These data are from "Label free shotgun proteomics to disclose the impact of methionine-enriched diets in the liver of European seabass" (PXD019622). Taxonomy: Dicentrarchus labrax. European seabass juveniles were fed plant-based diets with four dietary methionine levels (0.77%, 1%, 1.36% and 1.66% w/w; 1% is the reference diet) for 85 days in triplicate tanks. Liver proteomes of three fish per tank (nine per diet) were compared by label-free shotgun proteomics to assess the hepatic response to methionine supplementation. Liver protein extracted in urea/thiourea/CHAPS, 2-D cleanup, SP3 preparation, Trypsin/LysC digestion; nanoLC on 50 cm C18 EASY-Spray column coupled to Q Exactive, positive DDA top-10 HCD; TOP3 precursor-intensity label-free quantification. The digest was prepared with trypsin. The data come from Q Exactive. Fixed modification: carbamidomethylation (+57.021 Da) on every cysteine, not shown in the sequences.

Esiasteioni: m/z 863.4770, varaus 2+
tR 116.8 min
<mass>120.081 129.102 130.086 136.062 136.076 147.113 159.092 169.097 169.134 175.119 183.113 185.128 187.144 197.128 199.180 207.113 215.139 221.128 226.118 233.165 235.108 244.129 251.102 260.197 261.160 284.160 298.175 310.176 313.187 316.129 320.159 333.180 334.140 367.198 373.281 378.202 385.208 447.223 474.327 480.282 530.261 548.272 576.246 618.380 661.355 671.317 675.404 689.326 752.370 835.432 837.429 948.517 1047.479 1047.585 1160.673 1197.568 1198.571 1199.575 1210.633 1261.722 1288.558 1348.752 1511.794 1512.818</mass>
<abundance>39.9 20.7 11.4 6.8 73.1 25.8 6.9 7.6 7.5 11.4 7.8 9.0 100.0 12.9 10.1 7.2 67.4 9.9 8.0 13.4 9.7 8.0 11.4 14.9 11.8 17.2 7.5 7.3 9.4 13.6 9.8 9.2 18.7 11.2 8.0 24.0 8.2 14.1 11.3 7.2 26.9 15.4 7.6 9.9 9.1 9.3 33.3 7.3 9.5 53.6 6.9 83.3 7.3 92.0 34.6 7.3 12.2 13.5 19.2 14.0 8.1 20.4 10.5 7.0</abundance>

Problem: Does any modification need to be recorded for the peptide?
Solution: The answer is no.

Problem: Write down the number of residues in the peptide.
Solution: Its length is 16 residues.

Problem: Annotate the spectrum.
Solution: {"147.113": "y1+", "260.197": "y2+", "373.281": "y3+", "474.327": "y4+", "618.380": "y6+", "675.404": "y7+", "835.432": "y8+", "948.517": "y9+", "1047.585": "y10+", "1160.673": "y11+", "1261.722": "y12+", "1348.752": "y13+", "215.139": "b2+", "378.202": "b3+", "129.102": "y1-H2O+", "130.086": "y1-NH3+", "197.128": "b2-H2O+", "447.223": "b4-H2O+", "548.272": "b5-H2O+", "661.355": "b6-H2O+", "187.144": "a2+", "251.102": "internal-YS", "136.076": "Imm-Y"}

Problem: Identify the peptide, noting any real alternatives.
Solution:
1) TLYSTIVLCGGSTLIK (prob. 0.99)